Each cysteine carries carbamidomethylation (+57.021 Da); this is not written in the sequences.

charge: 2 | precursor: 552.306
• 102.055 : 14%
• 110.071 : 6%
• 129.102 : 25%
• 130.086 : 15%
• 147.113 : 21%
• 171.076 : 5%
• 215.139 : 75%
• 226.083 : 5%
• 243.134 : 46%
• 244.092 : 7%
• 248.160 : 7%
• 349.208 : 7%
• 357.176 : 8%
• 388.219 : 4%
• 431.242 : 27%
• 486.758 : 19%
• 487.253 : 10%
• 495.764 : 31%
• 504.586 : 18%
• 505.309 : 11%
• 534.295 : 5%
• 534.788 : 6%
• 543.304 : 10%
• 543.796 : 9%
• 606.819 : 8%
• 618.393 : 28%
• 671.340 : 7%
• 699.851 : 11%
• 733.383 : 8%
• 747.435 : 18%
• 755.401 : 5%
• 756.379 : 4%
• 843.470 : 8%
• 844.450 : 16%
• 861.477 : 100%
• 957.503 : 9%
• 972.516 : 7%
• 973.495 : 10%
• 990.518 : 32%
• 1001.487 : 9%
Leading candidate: LENELRTTK
ID confidence: confident
Elemental formula: C46H82N14O17 | Matched intensity: 87% | Species: Homo sapiens | Neutral mass: 1102.597 Da
Fragment matches: 102.055 = Imm-E; 129.102 = y1-H2O; 130.086 = y1-NH3; 147.113 = y1; 215.139 = a2; 226.083 = int(EN-H2O); 243.134 = b2; 244.092 = int(EN); 248.160 = y2; 349.208 = y3; 357.176 = b3; 431.242 = y7(2+); 486.758 = y8-H2O(2+); 487.253 = y8-NH3(2+); 495.764 = y8(2+); 505.309 = y4; 543.304 = parent-H2O(2+); 543.796 = parent-NH3(2+); 618.393 = y5; 747.435 = y6; 755.401 = b6; 843.470 = y7-H2O; 844.450 = y7-NH3; 861.477 = y7; 957.503 = b8; 972.516 = y8-H2O; 973.495 = y8-NH3; 990.518 = y8

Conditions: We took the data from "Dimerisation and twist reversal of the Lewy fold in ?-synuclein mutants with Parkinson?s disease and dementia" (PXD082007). This sample is of Homo sapiens origin. The sample: material: brain; extract: sarkosyl-insoluble fraction; method: label-free LC-MS/MS, Q Exactive Plus. The proteins had been digested by trypsin. The method of fragmentation was HCD.